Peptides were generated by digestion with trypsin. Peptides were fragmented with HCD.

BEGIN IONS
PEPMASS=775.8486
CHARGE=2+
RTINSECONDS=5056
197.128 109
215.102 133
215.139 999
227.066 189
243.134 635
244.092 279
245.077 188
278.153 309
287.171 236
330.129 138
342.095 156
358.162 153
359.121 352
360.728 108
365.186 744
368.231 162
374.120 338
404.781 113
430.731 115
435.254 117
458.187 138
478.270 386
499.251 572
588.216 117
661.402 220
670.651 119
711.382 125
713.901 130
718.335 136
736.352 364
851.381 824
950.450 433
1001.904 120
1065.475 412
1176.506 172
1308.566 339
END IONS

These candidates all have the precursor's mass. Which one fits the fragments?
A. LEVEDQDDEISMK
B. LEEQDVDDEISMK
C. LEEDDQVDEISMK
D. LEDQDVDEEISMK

Option: D; peptide: LEDQDVDEEISMK. Matched fragment ions of the b and y series: 5 for A, 5 for B, 5 for C and 10 for D.

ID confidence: 99%
Fragment assignments: 215.102 is internal DV; 215.139 is a2; 227.066 is internal ED-H2O; 243.134 is b2; 244.092 is internal DQ; 245.077 is internal ED; 278.153 is y2; 330.129 is internal DVD; 358.162 is b3; 359.121 is internal DQD; 365.186 is y3; 374.120 is internal DEE; 458.187 is internal DQDV; 478.270 is y4; 736.352 is y6; 851.381 is y7; 950.450 is y8; 1065.475 is y9; 1176.506 is y10-NH3; 1308.566 is y11